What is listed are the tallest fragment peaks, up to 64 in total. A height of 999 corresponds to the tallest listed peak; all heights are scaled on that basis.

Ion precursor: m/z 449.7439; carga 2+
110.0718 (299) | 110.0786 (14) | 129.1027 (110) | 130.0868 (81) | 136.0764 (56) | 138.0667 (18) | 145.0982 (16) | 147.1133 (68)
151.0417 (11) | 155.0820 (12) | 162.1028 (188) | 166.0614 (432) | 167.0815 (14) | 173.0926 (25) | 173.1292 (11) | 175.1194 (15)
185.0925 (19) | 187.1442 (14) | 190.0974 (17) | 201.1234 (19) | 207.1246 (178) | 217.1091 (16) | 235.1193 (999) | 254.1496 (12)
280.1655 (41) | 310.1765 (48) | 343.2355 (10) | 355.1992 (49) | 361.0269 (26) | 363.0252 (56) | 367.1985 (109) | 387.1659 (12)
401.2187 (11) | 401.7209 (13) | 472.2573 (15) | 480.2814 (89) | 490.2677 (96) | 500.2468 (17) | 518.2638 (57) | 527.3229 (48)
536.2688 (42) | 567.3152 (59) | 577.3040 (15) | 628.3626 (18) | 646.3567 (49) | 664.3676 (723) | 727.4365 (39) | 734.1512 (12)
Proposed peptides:
1) PHPSLGYK | almost certain
PTMs: none | Elemental formula: C42H63N11O11 | Calculated monoisotopic mass: 897.4709 Da | Precursor error: +2.7 ppm | Intensity explained: 71% | Cleavages seen: 7 of 7 | Source protein: Chromogranin-A (CHGA, P10645) | Organism: Homo sapiens | Measured neutral mass: 897.473 Da
Identified fragments:
imm. H: 110.0718
y1-H2O: 129.1027
y1-NH3: 130.0868
imm. Y: 136.0764
y1: 147.1133
internal PS-H2O: 167.0815
internal SL-CO: 173.1292
internal PS: 185.0925
internal SL: 201.1234
a2: 207.1246
b2-H2O: 217.1091
b2: 235.1193
y2: 310.1765
internal PSLG: 355.1992
y3: 367.1985
y7++: 401.2187
y4: 480.2814
internal PSLGY: 518.2638
y5: 567.3152
y6-H2O: 646.3567
y6: 664.3676

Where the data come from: Species sampled: Homo sapiens. Fragmentation method: HCD.